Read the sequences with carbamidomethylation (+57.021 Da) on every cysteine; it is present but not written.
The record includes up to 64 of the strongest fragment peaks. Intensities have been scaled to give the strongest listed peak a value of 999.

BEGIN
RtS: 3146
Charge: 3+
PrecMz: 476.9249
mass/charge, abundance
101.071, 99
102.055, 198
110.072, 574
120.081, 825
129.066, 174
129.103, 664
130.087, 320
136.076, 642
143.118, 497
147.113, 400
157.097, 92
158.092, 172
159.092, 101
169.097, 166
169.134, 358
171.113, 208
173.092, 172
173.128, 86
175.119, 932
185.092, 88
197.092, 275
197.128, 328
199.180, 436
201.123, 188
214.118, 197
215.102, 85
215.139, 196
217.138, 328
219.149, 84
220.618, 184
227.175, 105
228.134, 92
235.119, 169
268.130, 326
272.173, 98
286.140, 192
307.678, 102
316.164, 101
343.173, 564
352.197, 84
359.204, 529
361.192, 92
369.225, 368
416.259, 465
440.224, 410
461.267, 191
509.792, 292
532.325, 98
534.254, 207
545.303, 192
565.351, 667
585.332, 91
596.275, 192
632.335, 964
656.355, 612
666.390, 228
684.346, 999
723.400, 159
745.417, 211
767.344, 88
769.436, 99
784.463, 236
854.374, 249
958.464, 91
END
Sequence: REGPPFISEAAVR
Confidence: confident
Chemical formula: C63H101N19O19
Theoretical neutral mass: 1427.7521 Da
Error: +0.5 ppm
Intensity explained: 34%
Cleavages seen: 7 of 12
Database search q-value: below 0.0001
From protein: ER membrane protein complex subunit 6 (EMC6, Q9BV81)
Location: 8-20
Neutral mass: 1427.753 Da
Order not shown by the fragments: R1-G3, P5-F6, A10-V12
Labelled peaks:
684.35	b6
632.34	y6
175.12	y1
120.08	imm F
343.17	b3
416.26	y4
440.22	b4
745.42	y7
534.25	b10-17^2
102.06	imm E
545.30	y5
220.62	b4^2
158.09	y1-17

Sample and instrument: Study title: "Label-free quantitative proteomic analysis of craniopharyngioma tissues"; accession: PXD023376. The biological material was derived from Homo sapiens. Recorded for this sample: material: tumor tissue; clinical group: papillary craniopharyngioma. Protein cleavage by trypsin. Fragmentation was carried out by HCD, with Q Exactive Plus as the instrument.